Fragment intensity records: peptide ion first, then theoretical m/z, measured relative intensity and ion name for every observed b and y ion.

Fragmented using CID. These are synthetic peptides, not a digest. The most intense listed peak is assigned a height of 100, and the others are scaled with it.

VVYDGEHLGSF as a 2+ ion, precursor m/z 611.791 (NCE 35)
199.1441 17 b2
253.1183 5 y2
310.1397 1 y3
345.1663 1 y6(2+)
362.2074 4 b3
400.6823 1 b7(2+)
423.2238 4 y4
431.1905 1 y8(2+)
457.2243 1 b8(2+)
477.2344 6 b4
485.7351 1 b9(2+)
512.7222 38 y9(2+)
529.2511 33 b10(2+)
534.2559 2 b5
560.2827 6 y5
562.2563 4 y10(2+)
663.2985 3 b6
689.3253 2 y6
746.3468 14 y7
800.3574 5 b7
861.3737 19 y8
913.4414 5 b8
970.4629 7 b9
1024.4370 100 y9
1057.4949 8 b10
1123.5055 1 y10

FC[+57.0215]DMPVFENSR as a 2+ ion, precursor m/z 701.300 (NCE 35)
262.1510 1 y2
308.1064 7 b2
376.1903 5 y6(2+)
376.1939 5 y3
423.1333 34 b3
424.7167 1 y7(2+)
490.2369 1 y8(2+)
505.2365 10 y4
547.7504 1 y9(2+)
554.1738 22 b4
627.7657 5 y10(2+)
651.2265 2 b5
652.3049 16 y5
750.2949 7 b6
751.3734 4 y6
848.4261 100 y7
897.3633 5 b7
979.4666 13 y8
1026.4060 4 b8
1094.4935 35 y9
1140.4489 2 b9
1227.4810 1 b10
1254.5242 1 y10

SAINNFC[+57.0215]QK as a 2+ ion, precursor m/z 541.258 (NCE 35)
159.0764 2 b2
272.1605 12 b3
275.1714 4 y2
386.2034 6 b4
405.6818 2 y6(2+)
435.2020 25 y3
462.2238 100 y7(2+)
497.7424 5 y8(2+)
500.2463 9 b5
582.2704 20 y4
647.3148 6 b6
696.3134 26 y5
807.3454 3 b7
810.3563 67 y6
923.4404 14 y7
935.4040 5 b8
994.4775 1 y8

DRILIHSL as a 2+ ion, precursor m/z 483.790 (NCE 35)
219.1339 12 y2
272.1353 2 b2
306.1974 1 b5(2+)
356.1928 19 y3
374.7269 72 b6(2+)
385.2194 1 b3
418.2429 100 b7(2+)
426.2767 39 y7(2+)
469.2769 4 y4
498.3035 7 b4
582.3610 1 y5
611.3875 55 b5
695.4450 1 y6
748.4464 24 b6
835.4785 1 b7

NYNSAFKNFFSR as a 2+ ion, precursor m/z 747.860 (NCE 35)
262.1510 9 y2
278.1135 22 b2
392.1565 11 b3
409.2194 17 y3
413.1981 1 b7(2+)
470.2196 5 b8(2+)
473.2507 3 y7(2+)
479.1885 7 b4
508.7693 4 y8(2+)
543.7538 4 b9(2+)
550.2256 8 b5
552.2853 13 y9(2+)
556.2878 32 y4
609.3067 91 y10(2+)
617.2880 3 b10(2+)
670.3307 99 y5
690.8384 45 y11(2+)
697.2940 14 b6
798.4257 68 y6
825.3890 3 b7
939.4319 9 b8
945.4941 100 y7
1016.5312 50 y8
1086.5004 13 b9
1103.5632 54 y9
1217.6062 42 y10
1233.5687 5 b10
1320.6007 4 b11
1380.6696 1 y11

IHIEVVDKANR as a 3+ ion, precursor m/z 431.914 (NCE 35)
126.0788 1 b2(2+)
145.0846 1 y2(2+)
175.1190 1 y1
180.6031 1 y3(2+)
244.6506 4 y4(2+)
247.1421 1 b4(2+)
251.1503 23 b2
289.1619 1 y2
296.6763 1 b5(2+)
302.1641 2 y5(2+)
346.2105 1 b6(2+)
351.6983 1 y6(2+)
360.1990 7 y3
364.2343 3 b3
401.2325 8 y7(2+)
403.7240 1 b7(2+)
465.7538 6 y8(2+)
467.7715 1 b8(2+)
488.2939 3 y4
493.2769 2 b4
503.2900 1 b9(2+)
522.2958 100 y9(2+)
560.3115 1 b10(2+)
590.8253 13 y10(2+)
592.3453 4 b5
603.3209 5 y5
691.4138 1 b6
702.3893 2 y6
801.4577 2 y7
806.4407 2 b7
930.5003 1 y8
934.5356 1 b8
1043.5844 1 y9

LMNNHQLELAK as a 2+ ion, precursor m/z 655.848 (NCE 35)
218.1499 14 y2
245.1318 8 b2
287.1840 1 y5(2+)
331.2340 32 y3
359.1747 8 b3
419.7427 17 y7(2+)
426.2133 3 b7(2+)
460.2766 32 y4
473.2177 7 b4
476.7642 13 y8(2+)
490.7346 12 b8(2+)
533.7856 100 y9(2+)
547.2766 12 b9(2+)
573.3607 35 y5
599.3058 98 y10(2+)
610.2766 28 b5
701.4192 42 y6
738.3351 26 b6
838.4781 54 y7
851.4193 28 b7
952.5211 31 y8
980.4619 57 b8
1066.5640 52 y9
1093.5459 43 b9
1164.5830 58 b10
1197.6045 2 y10

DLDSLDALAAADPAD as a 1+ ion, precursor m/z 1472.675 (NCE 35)
417.1616 1 y4
544.2613 1 b5
559.2358 1 y6
630.2729 10 y7
659.2883 2 b6
730.3254 10 b7
743.3570 3 y8
814.3941 2 y9
843.4094 34 b8
914.4465 60 b9
929.4211 3 y10
985.4836 81 b10
1042.5051 1 y11
1056.5208 100 b11
1129.5371 1 y12
1171.5477 79 b12
1244.5641 3 y13
1268.6005 7 b13
1339.6376 26 b14
1357.6482 1 y14

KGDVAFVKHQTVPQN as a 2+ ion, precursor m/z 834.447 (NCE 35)
261.1194 1 y2
301.1506 1 b3
358.1721 40 y3
359.2001 4 b7(2+)
400.2191 1 b4
457.2405 2 y4
471.2562 2 b5
476.2540 1 y8(2+)
558.2882 1 y5
606.3302 1 b11(2+)
618.3246 4 b6
655.8644 7 b12(2+)
684.3751 5 y12(2+)
686.3468 2 y6
704.3908 4 b13(2+)
717.3930 13 b7
741.8886 2 y13(2+)
768.4201 17 b14(2+)
770.3994 8 y14(2+)
823.4057 4 y7
845.4880 6 b8
951.5007 7 y8
982.5469 1 b9
1050.5691 3 y9
1110.6055 5 b10
1197.6375 3 y10
1211.6531 4 b11
1268.6746 2 y11
1310.7216 100 b12
1367.7430 3 y12
1407.7743 1 b13
1482.7699 1 y13
1539.7914 1 y14

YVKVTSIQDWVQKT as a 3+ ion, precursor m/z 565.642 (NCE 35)
196.1206 1 b3(2+)
238.1474 1 y4(2+)
248.1605 12 y2
263.1390 7 b2
296.1787 1 b5(2+)
331.1870 2 y5(2+)
339.6947 1 b6(2+)
376.2191 8 y3
388.7005 2 y6(2+)
391.2340 3 b3
396.2367 9 b7(2+)
452.7298 18 y7(2+)
460.2660 27 b8(2+)
475.2875 13 y4
490.3024 3 b4
509.2718 3 y8(2+)
517.7795 11 b9(2+)
552.7878 2 y9(2+)
591.3501 5 b5
603.3117 1 y10(2+)
610.8192 11 b10(2+)
652.8459 1 y11(2+)
660.3533 23 b11(2+)
661.3668 9 y5
678.3821 8 b6
716.8934 21 y12(2+)
724.3826 65 b12(2+)
766.4276 1 y13(2+)
776.3937 21 y6
788.4301 100 b13(2+)
791.4662 20 b7
904.4523 10 y7
919.5247 5 b8
1017.5364 1 y8
1034.5516 3 b9
1104.5684 1 y9
1220.6310 1 b10
1319.6995 3 b11
1447.7579 1 b12